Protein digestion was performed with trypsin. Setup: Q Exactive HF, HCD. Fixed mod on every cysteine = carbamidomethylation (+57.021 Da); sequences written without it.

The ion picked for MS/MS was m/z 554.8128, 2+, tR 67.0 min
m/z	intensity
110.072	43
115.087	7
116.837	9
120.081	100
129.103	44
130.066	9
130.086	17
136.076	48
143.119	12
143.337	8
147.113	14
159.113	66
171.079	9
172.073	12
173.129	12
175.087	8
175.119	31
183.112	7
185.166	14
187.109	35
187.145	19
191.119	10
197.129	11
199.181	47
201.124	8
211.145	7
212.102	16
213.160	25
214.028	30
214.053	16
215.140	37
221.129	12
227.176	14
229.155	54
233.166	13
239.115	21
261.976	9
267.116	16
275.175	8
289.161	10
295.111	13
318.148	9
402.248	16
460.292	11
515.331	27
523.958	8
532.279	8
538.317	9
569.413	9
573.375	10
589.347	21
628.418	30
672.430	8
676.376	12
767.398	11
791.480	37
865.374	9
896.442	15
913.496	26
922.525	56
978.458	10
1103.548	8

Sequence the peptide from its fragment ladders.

With a charge of 2+, the precursor at m/z 554.8128 amounts to 1107.611 Da as a neutral molecule.

Stepping through the y ions from the C-terminus, beginning from water plus a proton (19.018):
y1 175.119: +156.101 = R
y2 289.161: +114.042 = N
y3 402.248: +113.087 = L/I
y4 515.331: +113.083 = L/I
y5 628.418: +113.087 = L/I
y6 791.480: +163.062 = Y
y7 922.525: +131.045 = M
Taking the last y ion from MH+ leaves 186.09 = perhaps W, or S + V (order unknown)

b series (read from the N-terminus; start 1.007, a proton):
b2 187.109: +186.102 = perhaps S + V (order unknown)
b3 318.148: +131.039 = M

The steps fix (186.102 Da)MYLLLNR, where a mass stands for residues that they leave open. Mass does not tell L from I, so L stands for either.

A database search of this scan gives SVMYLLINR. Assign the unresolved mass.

186.102 = SV (calculated 186.100)
The peptide's calculated mass is 1107.611 Da.

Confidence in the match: 99%
Peak identities: {"immonium Y": 136.076, "a2": 159.113, "y1": 175.119, "b2": 187.109, "y2": 289.161, "b3": 318.148, "y3": 402.248, "y4": 515.331, "y5": 628.418, "y6": 791.480, "y7": 922.525}